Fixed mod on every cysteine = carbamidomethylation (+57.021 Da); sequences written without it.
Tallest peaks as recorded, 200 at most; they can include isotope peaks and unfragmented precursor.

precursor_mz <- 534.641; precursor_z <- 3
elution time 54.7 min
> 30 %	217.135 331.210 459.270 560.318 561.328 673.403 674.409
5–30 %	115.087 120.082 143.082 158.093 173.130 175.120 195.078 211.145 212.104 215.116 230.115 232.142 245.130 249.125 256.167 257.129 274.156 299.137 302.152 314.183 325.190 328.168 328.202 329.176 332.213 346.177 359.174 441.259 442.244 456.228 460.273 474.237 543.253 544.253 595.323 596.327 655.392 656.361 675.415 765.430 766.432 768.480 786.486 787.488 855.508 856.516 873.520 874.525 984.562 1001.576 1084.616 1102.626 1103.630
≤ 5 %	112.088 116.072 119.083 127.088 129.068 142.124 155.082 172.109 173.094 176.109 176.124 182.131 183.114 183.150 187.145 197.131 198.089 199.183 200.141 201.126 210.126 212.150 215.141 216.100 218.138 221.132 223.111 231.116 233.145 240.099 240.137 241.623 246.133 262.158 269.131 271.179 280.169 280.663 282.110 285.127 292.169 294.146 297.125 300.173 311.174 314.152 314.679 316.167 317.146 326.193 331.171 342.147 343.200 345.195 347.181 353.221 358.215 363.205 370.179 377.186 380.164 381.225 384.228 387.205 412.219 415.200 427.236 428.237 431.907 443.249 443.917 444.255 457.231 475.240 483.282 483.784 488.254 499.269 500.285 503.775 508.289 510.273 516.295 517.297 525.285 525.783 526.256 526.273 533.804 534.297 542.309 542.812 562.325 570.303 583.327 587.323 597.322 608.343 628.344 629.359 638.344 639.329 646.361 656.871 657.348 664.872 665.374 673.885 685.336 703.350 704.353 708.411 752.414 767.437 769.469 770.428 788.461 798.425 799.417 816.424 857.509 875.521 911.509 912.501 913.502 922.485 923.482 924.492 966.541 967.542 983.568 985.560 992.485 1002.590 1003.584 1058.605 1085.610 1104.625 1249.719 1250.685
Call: AALPFTQSILTQVGR
Estimated confidence: near certain
Could also be: -
PTMs: none
Chemical formula: C72H120N20O21
Share of listed intensity explained: 72%
Cleavages seen: 13 of 14
Protein: TBC1 domain family member 25 (TBC1D25, Q3MII6)
Residues: 161-175
Species: Homo sapiens
Measured neutral mass: 1600.901 Da
Stretches of unproven order: none
Explained peaks:
175.120,y1
232.142,y2
331.210,y3
459.270,y4
560.318,y5
280.663,y5 2+
673.403,y6
786.486,y7
873.520,y8
1001.576,y9
1102.626,y10
673.885,y12 2+
143.082,b2
256.167,b3
353.221,b4
500.285,b5
816.424,b8
158.093,y1-NH3
215.116,y2-NH3
314.183,y3-NH3
441.259,y4-H2O
442.244,y4-NH3
542.309,y5-H2O
655.392,y6-H2O
328.202,y6-H2O 2+
768.480,y7-H2O
855.508,y8-H2O
983.568,y9-H2O
1084.616,y10-H2O
664.872,y12-H2O 2+
583.327,b6-H2O
798.425,b8-H2O
911.509,b9-H2O
115.087,a2
173.130,int. SI-CO
183.114,int. SI-H2O
183.150,int. LP-CO
187.145,int. LT-CO
197.131,int. LT-H2O
198.089,int. QS-H2O
201.126,int. SI
211.145,int. LP
212.104,int. TQ-H2O
215.141,int. LT
216.100,int. QS
217.135,int. PF-CO
221.132,int. FT-CO
230.115,int. TQ
231.116,int. FT-H2O
245.130,int. PF
249.125,int. FT
299.137,int. TQS-H2O
317.146,int. TQS
325.190,int. LTQ-H2O
328.168,int. PFT-H2O
343.200,int. LTQ
346.177,int. PFT
358.215,int. LPF
359.174,int. FTQ-H2O
377.186,int. FTQ
474.237,int. PFTQ
112.088,imm R-NH3
120.082,imm F
176.124,y1 isotope
212.150,int. LP isotope
218.138,int. PF-CO isotope
233.145,y2 isotope
246.133,int. PF isotope
326.193,int. LTQ-H2O isotope
332.213,y3 isotope
347.181,int. PFT isotope
443.249,y4-NH3 isotope
460.273,y4 isotope
475.240,int. PFTQ isotope
665.374,y12-H2O 2+ isotope
674.409,y6 isotope
675.415,y6 2nd isotope
787.488,y7 isotope
856.516,y8-H2O isotope
874.525,y8 isotope
875.521,y8 2nd isotope
984.562,y9-H2O isotope
985.560,y9-H2O 2nd isotope
1085.610,y10-H2O isotope
1103.630,y10 isotope
1104.625,y10 2nd isotope

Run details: Taxonomy: Homo sapiens. Note that fragmentation was by HCD.